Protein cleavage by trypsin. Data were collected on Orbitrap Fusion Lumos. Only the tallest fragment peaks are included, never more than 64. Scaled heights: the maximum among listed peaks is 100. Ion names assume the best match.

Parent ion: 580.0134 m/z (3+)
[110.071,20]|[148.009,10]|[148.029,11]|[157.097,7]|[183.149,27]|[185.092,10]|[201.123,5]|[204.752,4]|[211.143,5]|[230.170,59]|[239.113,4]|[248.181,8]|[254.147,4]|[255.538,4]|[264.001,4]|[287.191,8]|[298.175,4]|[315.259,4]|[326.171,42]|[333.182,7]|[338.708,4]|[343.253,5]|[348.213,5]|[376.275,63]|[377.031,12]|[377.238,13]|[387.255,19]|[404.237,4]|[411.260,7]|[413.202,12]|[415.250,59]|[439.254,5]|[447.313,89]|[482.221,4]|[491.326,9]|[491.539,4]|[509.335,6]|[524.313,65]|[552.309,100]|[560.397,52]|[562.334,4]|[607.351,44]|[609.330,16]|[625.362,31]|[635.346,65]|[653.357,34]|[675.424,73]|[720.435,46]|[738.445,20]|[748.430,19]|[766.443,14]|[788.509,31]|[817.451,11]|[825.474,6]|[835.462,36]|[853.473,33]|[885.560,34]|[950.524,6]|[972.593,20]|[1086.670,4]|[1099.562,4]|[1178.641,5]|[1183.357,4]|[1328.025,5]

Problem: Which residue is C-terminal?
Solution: Lysine, symbol K.

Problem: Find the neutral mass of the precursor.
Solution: Taking the proton mass 1.00728 off the m/z and then multiplying by 3 gives 1737.018 Da.

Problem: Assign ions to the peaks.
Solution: [(376.28, "y1"), (447.31, "y2"), (560.40, "y3"), (675.42, "y4"), (788.51, "y5"), (885.56, "y6"), (972.59, "y7"), (287.19, "b1"), (415.25, "b2"), (552.31, "b3"), (653.36, "b4"), (766.44, "b5"), (853.47, "b6"), (950.52, "b7"), (1178.64, "b9"), (635.35, "b4-H2O"), (748.43, "b5-H2O"), (835.46, "b6-H2O"), (387.26, "a2"), (524.31, "a3"), (625.36, "a4"), (738.45, "a5"), (825.47, "a6"), (157.10, "SP-CO internal"), (183.15, "PL-CO internal"), (185.09, "SP internal"), (201.12, "IS internal"), (211.14, "PL internal"), (239.11, "HT internal"), (298.18, "ISP internal"), (326.17, "PLD internal"), (411.26, "ISPL internal"), (413.20, "SPLD internal"), (439.25, "PLDL internal"), (110.07, "imm H"), (230.17, "tag ion")]

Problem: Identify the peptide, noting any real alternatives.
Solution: (tmt)-GQHTISPLDLAK(tmt)
Confidence in the match: 99%
Other possibilities: n/a